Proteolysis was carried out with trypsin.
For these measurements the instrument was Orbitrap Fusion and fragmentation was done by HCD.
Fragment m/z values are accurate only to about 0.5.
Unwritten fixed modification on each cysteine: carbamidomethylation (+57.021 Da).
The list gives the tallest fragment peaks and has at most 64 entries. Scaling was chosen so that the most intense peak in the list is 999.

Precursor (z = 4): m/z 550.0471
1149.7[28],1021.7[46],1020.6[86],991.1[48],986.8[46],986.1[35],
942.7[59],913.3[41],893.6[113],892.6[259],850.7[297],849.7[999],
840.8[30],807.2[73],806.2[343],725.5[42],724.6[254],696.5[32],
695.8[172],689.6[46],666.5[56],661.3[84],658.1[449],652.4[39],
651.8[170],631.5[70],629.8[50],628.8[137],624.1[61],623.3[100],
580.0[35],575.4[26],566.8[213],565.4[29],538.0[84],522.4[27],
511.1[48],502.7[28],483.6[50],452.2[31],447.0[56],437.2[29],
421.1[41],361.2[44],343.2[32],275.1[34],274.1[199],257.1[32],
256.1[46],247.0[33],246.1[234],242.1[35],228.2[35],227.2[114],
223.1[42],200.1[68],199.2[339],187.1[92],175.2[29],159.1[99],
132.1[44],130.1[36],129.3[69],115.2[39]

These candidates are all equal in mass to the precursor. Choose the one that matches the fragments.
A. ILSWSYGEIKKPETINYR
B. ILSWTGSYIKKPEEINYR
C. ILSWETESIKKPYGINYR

Selected: A, ILSWSYGEIKKPETINYR. Ion types: b and y; matched: 23 for A, 14 for B and 13 for C.

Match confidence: 0.99
Peak labels:
175.2  y1 +R
452.2  y3 +NY
565.4  y4 +I
666.5  y5 +T
892.6  y7 +PE
1020.6  y8 +K
631.5  y10++ +IK
724.6  y12++ +GE
806.2  y13++ +Y
538.0  y13+++
849.7  y14++ +S
566.8  y14+++
942.7  y15++ +W
628.8  y15+++
986.1  y16++ +S
658.1  y16+++
227.2  b2 +IL
199.2  a2
695.8  y17+++ or y11++
159.1  imm(W)
893.6  y7 isotope
1021.7  y8 isotope